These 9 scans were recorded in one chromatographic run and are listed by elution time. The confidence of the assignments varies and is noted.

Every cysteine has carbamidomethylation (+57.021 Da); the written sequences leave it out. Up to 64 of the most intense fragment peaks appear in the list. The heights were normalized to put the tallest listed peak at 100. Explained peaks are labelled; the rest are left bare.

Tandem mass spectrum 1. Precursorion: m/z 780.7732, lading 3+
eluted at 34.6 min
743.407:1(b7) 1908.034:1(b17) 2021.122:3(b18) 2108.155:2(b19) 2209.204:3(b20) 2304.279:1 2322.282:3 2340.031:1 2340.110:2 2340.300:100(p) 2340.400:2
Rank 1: VRTASLDQSTQDLHKKVISTL
Estimated confidence: high, 90%
Precursor mass error: +7.2 ppm; Matched intensity: 93%; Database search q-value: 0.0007; Neutral mass: 2339.298 Da

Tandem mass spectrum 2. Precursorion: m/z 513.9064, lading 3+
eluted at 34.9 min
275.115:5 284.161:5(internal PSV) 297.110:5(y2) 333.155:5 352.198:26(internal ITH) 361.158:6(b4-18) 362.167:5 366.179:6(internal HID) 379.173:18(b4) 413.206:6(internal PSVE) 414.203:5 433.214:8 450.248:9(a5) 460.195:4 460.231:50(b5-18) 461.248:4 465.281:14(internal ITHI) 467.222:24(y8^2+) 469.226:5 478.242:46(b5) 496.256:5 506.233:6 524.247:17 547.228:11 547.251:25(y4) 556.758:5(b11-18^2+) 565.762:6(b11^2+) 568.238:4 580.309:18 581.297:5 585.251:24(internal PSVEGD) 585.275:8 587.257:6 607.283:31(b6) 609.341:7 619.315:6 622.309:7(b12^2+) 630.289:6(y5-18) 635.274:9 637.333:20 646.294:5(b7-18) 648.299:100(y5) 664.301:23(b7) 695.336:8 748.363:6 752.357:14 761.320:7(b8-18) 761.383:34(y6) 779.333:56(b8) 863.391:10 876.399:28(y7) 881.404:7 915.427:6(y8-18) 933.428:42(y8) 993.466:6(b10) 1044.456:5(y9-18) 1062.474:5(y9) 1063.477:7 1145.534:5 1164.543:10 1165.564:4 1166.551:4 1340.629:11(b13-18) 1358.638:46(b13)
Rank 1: GHPSVEGDITHIDY
Estimated confidence: very high, 98%
Precursor mass error: -1.8 ppm; Matched intensity: 74%; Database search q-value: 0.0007; Neutral mass: 1538.697 Da

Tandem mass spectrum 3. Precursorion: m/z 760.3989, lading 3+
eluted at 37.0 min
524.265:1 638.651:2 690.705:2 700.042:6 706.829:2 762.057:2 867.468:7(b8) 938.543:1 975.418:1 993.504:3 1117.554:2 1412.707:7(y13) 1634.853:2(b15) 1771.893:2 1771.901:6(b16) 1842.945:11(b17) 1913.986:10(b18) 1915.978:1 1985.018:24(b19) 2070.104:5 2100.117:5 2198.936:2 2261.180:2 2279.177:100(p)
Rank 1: TRLNPIGDVPSPRACHAAALY
Estimated confidence: high, 90%
Precursor mass error: +4.7 ppm; Matched intensity: 81%; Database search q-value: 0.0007; Neutral mass: 2278.175 Da

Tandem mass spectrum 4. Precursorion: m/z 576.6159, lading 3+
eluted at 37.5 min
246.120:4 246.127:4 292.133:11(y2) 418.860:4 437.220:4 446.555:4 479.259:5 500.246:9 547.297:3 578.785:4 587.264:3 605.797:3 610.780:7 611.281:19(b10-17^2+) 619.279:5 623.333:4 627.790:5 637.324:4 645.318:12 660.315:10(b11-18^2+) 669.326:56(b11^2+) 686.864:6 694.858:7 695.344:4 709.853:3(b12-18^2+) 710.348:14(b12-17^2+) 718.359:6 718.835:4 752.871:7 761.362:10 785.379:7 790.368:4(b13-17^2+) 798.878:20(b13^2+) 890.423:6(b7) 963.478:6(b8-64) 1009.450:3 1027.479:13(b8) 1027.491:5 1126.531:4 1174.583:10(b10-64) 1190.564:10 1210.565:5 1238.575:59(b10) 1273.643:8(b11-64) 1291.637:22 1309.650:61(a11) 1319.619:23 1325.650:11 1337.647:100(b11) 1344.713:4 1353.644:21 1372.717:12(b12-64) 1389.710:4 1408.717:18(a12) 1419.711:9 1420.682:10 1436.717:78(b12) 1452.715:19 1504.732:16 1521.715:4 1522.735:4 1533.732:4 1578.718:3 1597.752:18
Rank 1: QLMRVM[+15.9949]DHPNVVCL
Estimated confidence: low, 50%
Alternatives: QLM[+15.9949]RVMDHPNVVCL - very low, 35%
Positional isomers that this scan does not fully resolve.
Neutral mass: 1726.826 Da

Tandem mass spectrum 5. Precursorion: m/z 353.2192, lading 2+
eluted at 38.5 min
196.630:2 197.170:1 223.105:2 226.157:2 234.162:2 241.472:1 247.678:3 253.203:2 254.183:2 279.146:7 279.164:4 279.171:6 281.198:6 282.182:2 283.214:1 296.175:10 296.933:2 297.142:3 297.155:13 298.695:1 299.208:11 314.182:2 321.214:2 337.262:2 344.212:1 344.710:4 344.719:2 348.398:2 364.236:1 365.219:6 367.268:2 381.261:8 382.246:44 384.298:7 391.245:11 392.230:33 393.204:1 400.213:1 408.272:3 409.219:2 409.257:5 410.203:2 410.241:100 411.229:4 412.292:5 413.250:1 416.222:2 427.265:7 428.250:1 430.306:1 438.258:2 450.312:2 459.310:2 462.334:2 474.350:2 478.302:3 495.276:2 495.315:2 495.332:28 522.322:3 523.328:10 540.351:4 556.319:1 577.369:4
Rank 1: unknown
Neutral mass: 704.424 Da

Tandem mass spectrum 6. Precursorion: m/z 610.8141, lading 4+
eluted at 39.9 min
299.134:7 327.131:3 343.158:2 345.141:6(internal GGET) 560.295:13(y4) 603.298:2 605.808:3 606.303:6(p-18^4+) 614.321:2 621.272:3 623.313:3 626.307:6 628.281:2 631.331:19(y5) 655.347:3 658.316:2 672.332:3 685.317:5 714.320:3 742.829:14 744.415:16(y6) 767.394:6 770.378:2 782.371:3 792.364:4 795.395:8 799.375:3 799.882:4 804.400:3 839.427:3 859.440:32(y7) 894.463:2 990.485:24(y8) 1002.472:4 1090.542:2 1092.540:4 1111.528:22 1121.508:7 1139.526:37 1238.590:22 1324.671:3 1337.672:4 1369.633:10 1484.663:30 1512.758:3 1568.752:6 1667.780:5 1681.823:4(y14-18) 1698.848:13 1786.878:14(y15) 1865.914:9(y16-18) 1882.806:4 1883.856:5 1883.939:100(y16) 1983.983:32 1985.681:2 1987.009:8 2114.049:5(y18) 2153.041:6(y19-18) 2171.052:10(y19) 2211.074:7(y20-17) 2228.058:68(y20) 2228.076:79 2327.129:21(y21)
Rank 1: LVGGETPSPRYGHVMDIAAQRW
Estimated confidence: very high, 99%
Precursor mass error: +6.4 ppm; Matched intensity: 47%; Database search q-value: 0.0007; Neutral mass: 2439.227 Da

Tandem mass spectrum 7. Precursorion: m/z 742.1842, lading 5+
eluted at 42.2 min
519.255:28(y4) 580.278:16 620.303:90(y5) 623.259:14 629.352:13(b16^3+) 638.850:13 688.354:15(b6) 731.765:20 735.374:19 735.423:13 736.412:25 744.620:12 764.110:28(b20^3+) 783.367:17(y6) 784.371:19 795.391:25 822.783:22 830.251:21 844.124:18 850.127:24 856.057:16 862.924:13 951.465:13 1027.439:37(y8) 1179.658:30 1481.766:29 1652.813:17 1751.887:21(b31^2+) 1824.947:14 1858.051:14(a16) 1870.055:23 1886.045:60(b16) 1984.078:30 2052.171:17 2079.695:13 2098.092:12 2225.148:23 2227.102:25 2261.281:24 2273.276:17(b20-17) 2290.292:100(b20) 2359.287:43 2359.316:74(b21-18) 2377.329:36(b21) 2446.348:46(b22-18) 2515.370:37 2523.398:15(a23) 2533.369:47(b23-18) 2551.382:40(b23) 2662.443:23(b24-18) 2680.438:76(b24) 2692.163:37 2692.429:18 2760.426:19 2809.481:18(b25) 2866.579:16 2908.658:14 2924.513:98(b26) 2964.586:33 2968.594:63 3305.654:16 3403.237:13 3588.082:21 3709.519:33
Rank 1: VIGRDM[+15.9949]VIYPKLIHPHPPPISSSEEDYTDKAW
Estimated confidence: high, 90%
Precursor mass error: +9.3 ppm; Matched intensity: 50%; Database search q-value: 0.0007; Neutral mass: 3705.885 Da

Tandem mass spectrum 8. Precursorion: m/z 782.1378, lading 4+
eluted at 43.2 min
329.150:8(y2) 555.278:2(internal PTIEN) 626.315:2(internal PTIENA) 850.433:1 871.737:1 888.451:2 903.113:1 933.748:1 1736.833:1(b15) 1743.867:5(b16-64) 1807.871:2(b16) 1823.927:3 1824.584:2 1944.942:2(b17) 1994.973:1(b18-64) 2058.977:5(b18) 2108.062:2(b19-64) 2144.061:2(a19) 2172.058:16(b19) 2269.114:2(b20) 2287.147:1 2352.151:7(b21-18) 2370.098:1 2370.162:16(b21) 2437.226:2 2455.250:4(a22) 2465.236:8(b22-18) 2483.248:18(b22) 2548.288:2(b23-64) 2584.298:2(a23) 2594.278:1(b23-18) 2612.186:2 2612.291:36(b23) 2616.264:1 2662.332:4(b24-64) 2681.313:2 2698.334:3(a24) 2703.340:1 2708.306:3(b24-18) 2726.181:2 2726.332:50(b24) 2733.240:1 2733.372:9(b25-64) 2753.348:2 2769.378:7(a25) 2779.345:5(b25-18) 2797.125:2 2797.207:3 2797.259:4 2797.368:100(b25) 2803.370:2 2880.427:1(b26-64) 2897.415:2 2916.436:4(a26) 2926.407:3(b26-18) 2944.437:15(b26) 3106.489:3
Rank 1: IM[+15.9949]RSTSEIAM[+15.9949]DRLAEAHNLPTIENAFY
Estimated confidence: high, 90%
Precursor mass error: +8.4 ppm; Matched intensity: 89%; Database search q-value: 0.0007; Neutral mass: 3124.522 Da

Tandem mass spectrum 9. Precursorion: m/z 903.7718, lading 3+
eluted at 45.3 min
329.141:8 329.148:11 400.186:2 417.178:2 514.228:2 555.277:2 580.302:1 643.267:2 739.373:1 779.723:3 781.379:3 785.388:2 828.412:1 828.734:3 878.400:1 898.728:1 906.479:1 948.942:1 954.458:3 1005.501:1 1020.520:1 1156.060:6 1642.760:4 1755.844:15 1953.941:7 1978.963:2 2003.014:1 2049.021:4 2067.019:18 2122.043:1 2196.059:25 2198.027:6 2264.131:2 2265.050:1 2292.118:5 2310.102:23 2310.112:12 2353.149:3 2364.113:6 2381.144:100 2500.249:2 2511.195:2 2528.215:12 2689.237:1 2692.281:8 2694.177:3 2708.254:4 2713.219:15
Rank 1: none found
Neutral mass: 2708.294 Da

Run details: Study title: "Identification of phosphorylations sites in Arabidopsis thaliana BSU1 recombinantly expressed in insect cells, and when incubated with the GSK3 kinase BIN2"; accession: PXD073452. This sample is of Arabidopsis thaliana origin. The study maps in vitro phosphorylation sites of the Arabidopsis phosphatase BSU1 (Kelch domain, phosphatase domain and full-length protein) expressed in baculovirus-infected insect cells. The proteins were analysed alone (control) or after incubation with the GSK3 kinase BIN2 expressed in E. coli, with ATP and MgCl2. Proteins were digested with chymotrypsin.